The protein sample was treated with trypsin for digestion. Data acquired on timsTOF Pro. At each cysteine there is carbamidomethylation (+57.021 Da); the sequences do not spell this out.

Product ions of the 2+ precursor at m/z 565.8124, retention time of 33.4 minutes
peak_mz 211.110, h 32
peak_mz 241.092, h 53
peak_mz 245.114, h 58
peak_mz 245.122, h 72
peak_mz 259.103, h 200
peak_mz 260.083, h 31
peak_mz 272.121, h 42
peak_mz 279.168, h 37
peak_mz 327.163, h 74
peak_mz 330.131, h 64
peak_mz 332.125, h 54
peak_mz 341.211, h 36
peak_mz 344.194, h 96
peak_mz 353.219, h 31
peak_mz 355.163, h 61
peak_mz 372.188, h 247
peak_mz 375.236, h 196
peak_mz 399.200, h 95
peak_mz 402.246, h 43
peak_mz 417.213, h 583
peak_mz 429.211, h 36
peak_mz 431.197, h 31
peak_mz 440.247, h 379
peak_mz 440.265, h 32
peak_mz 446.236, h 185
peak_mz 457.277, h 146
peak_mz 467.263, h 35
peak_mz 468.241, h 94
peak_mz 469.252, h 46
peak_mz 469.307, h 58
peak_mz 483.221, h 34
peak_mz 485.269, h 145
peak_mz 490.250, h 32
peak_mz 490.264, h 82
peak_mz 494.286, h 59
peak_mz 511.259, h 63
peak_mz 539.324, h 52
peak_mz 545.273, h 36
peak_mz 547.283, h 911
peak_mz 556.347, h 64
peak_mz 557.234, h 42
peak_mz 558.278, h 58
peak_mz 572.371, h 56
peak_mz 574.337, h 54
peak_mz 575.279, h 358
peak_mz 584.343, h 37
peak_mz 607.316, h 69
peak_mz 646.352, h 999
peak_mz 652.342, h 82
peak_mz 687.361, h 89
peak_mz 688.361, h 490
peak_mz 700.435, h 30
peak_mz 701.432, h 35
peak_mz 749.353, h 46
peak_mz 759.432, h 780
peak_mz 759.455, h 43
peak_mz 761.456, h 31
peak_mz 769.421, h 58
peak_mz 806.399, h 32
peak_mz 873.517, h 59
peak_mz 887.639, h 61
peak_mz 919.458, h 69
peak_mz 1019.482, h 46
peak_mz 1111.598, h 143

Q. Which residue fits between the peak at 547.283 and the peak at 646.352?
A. A difference of 99.069 is observed; it matches valine (V), residue mass 99.068.

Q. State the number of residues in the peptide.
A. A total of 11 residues.

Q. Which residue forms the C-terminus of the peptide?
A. Arginine, i.e. R.

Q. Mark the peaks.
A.
* 375.24 = y(3) +ISR
* 490.26 = y(4) +D
* 547.28 = y(5) +G
* 646.35 = y(6) +V
* 759.43 = y(7) +L
* 259.10 = b(3) +SGN
* 372.19 = b(4) +L
* 485.27 = b(5) +L
* 584.34 = b(6) +V
* 245.12 = y(2)-NH3
* 241.09 = b(3)-H2O
* 355.16 = b(4)-NH3
* 467.26 = b(5)-H2O
* 468.24 = b(5)-NH3
* 344.19 = a(4)
* 457.28 = a(5)
* 556.35 = a(6)

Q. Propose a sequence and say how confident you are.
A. SGNLLVGDISR
Est. probability: 0.99

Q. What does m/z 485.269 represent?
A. The identity of the m/z 485.269 peak is b(5): the first 5 residues (SGNLL), charge 1+.

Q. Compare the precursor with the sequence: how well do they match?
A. m/z (calc) = 565.8118; error = +1.0 ppm.